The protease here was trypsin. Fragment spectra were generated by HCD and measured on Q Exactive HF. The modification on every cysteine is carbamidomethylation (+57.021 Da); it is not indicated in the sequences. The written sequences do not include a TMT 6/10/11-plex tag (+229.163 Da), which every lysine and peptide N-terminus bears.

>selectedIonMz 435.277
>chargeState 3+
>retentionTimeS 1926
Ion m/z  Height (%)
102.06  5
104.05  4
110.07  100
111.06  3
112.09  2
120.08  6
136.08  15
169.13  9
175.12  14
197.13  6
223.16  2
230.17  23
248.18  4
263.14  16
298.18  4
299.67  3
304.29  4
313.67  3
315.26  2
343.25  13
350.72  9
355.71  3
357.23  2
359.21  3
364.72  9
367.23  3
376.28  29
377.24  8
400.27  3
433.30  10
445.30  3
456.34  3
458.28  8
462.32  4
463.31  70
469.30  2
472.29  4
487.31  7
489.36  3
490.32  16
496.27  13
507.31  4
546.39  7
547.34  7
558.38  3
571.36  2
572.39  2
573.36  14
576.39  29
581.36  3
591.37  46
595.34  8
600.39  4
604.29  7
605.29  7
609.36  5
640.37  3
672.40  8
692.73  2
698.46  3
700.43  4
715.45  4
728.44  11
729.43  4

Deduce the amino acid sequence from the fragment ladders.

A precursor at m/z 435.277 with charge 3+ means a neutral mass of 1302.809 Da.

Reading the y ions from the C-terminus, with water plus a proton (19.018) as the start:
y1 376.28: +357.26 = K(+229.16)
y2 463.31: +87.03 = S
y3 576.39: +113.08 = L/I
The whole peptide (MH+) lies 727.43 above the last y ion, matching a gap, left open

In the b series, reading runs from the N-terminus and begins at a proton (1.007):
b1 377.24: +376.23 = F with the terminal +229.16
b2 490.32: +113.08 = L/I
b3 591.37: +101.05 = T
b4 728.44: +137.07 = H
Going from the last b ion to the whole peptide (MH+ minus water): 557.37 = a gap, left open

The peptide that matches is FITHISK, with a calculated mass of 1302.807 Da. The masses do not tell L from I, so that choice is not read from the ladders.

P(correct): 0.99
Explained peaks: 110.07 immonium H, 120.08 immonium F, 230.17 intact tag, 355.71 b4-H2O++, 357.23 y4++, 364.72 b4++, 376.28 y1, 377.24 b1, 445.30 y2-H2O, 463.31 y2, 490.32 b2, 558.38 y3-H2O, 573.36 b3-H2O, 576.39 y3, 591.37 b3, 700.43 a4, 728.44 b4